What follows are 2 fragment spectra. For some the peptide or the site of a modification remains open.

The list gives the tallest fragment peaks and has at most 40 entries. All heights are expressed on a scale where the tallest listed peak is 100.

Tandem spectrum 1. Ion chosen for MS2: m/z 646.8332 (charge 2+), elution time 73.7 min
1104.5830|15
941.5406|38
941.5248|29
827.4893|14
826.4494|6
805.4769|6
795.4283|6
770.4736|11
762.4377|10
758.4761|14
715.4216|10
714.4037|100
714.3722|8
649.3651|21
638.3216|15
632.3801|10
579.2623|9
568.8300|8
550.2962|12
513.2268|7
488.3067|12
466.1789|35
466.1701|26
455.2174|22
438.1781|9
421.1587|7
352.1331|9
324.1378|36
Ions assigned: 324.1378 a2; 352.1331 b2; 438.1781 a3; 455.2174 PELD internal; 466.1789 b3; 488.3067 y4; 579.2623 b4; 638.3216 parent-NH3++; 714.4037 y6; 827.4893 y7; 941.5248 y8; 1104.5830 y9
Best match: [Carbamidomethyl]-MYNIPELDIK (60%); else M[Carbamidomethyl]YNIPELDIK (30%)

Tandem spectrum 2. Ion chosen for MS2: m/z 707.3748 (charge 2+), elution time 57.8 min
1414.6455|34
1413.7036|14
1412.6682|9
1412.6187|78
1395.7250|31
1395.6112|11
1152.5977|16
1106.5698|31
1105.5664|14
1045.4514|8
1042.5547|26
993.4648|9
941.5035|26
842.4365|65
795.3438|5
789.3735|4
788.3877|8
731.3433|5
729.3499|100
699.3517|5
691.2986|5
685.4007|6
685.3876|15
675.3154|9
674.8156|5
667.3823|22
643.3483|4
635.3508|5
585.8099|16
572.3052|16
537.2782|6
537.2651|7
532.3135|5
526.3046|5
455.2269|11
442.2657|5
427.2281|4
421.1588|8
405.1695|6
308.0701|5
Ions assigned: 405.1695 y3; 442.2657 QTVL internal; 455.2269 b5-H2O; 572.3052 b6; 585.8099 y10++; 635.3508 y11++; 667.3823 b7-H2O; 685.3876 b7; 729.3499 y6; 842.4365 y7; 941.5035 y8; 1042.5547 y9; 1106.5698 b11-H2O; 1152.5977 y10-H2O
Best match: GSVQTVLPLNN[Deamidated]DR (75%); else GSVQTVLPLN[Deamidated]NDR (15%)

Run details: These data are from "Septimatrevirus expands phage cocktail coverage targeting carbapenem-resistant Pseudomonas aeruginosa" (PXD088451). Septimatrevirus and Pbunavirus phages were isolated and characterized for host range against carbapenem-resistant Pseudomonas aeruginosa, cytotoxicity and cocktail stability. Proteomics was used to characterize a purified phage preparation (virion proteins); a single run is deposited. The enzyme used for digestion was trypsin. The mass spectrometer used for acquisition was timsTOF HT.